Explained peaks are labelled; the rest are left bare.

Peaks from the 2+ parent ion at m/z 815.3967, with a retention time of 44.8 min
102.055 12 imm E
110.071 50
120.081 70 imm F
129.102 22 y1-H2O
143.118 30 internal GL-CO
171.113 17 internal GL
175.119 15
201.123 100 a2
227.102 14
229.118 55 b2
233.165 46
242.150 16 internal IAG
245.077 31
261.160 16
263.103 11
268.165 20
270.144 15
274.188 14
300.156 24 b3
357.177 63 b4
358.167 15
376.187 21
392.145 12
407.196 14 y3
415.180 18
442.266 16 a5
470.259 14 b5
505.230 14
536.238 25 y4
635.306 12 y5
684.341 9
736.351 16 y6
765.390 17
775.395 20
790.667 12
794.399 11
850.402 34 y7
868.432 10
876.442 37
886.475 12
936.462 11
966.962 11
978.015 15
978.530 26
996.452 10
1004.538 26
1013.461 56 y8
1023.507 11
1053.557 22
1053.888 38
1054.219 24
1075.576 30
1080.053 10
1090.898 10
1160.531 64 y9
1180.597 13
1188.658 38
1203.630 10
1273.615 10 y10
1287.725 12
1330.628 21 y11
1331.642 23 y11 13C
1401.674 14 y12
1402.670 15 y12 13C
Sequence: DIAGLFYNTVEMEK (99%)
Formula: C73H112N16O24S
Theoretical neutral mass: 1628.7756 Da
Matched intensity: 49%
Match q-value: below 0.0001
Measured neutral mass: 1628.779 Da
Stretches of unproven order: D1-I2, M12-K14
Apparently also in the isolation window: LFDELGIEPEIYHLNEAHGLAAAFHVLAKTGSVEEVR, 5+, precursor 815.83. Ions: 175.12 [y1]; 261.16 [b2]; 274.19 [y2]; 376.19 [b3]; 505.23 [b4]; 775.40 [y7]; 876.44 [y8]; 1004.54 [y9]; 1075.58 [y10]; 1188.66 [y11]; 1287.73 [y12]

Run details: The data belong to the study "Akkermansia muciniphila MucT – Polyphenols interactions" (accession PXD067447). Sample from Akkermansia muciniphila ATCC BAA-835. Digest: trypsin. Instrument used: Orbitrap Exploris 480. Fragmentation used: HCD.